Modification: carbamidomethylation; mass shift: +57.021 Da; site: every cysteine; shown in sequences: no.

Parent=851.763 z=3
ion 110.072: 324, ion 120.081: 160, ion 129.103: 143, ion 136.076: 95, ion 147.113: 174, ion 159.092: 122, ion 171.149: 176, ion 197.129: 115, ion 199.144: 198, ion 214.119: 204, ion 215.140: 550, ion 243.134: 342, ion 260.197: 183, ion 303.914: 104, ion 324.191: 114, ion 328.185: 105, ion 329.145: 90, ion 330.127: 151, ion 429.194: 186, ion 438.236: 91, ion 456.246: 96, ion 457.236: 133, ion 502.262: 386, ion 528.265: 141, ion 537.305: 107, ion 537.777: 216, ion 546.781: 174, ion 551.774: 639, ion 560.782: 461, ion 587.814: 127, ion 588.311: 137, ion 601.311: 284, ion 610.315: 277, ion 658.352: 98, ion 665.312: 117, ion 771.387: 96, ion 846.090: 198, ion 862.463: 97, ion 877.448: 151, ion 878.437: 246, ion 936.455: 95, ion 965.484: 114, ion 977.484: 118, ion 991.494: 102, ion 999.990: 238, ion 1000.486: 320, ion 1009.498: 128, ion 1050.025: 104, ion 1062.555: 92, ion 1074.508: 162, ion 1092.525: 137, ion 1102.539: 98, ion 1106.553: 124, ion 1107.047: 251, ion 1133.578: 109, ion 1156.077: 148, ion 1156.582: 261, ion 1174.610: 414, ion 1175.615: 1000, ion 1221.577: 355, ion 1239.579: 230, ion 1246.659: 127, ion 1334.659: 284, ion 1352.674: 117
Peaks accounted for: nothing assigned
Proposed sequence: unknown

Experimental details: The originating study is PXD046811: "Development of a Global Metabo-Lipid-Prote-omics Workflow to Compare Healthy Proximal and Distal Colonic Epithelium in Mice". Material from Mus musculus was analysed. The sample: genotype: wild type; health: healthy. Enzyme used for proteolysis: trypsin. Acquisition: HCD on Q Exactive HF-X.